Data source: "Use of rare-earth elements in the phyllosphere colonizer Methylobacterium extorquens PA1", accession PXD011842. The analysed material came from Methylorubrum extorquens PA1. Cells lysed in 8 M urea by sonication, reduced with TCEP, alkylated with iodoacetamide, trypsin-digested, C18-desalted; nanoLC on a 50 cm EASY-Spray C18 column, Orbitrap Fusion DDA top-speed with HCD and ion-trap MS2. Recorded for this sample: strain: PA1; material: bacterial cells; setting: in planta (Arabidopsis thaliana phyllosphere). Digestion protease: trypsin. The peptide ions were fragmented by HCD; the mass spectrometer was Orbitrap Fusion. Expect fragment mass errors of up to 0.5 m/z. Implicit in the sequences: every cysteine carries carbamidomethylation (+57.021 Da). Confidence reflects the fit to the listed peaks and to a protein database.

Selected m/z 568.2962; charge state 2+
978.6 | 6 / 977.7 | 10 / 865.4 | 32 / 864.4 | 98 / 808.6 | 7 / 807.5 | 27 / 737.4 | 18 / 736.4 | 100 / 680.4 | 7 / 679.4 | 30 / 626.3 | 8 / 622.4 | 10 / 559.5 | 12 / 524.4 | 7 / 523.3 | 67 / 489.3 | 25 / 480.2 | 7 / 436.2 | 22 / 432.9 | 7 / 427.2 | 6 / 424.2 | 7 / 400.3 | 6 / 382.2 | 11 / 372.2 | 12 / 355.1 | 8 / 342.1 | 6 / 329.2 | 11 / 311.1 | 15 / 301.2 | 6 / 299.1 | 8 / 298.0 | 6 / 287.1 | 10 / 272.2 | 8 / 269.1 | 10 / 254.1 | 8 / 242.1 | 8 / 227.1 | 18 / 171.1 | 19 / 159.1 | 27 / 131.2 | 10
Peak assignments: {"436.2": "y_4", "523.3": "y_5 +S", "622.4": "y_6 +V", "679.4": "y_7 +G", "736.4": "y_8 +G", "807.5": "y_9 +A", "864.4": "y_10 +G", "432.9": "y_10^2+", "977.7": "y_11 +L", "489.3": "y_11^2+", "159.1": "b_2 +SA", "272.2": "b_3 +L", "329.2": "b_4 +G", "400.3": "b_5 +A", "254.1": "b_3-18", "382.2": "b_5-18", "131.2": "a_2", "301.2": "a_4", "372.2": "a_5", "559.5": "precursor-18^2+", "524.4": "y_5 isotope", "680.4": "y_7 isotope", "737.4": "y_8 isotope", "808.6": "y_9 isotope", "865.4": "y_10 isotope", "978.6": "y_11 isotope"}
Best candidate: SALGAGGVSGFGR
Certainty: 99%
Other candidates: n/a
Molecular formula: C48H78N16O16 | Calculated monoisotopic mass: 1134.5782 Da | Precursor mass error: -0.3 ppm | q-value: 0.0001 | From protein: Lectin-like protein BA14k (KEC54_17715, A0AAX3WA02) | Taxon: Methylorubrum extorquens | Residues whose order the peaks leave open: S1-A2, G10-R13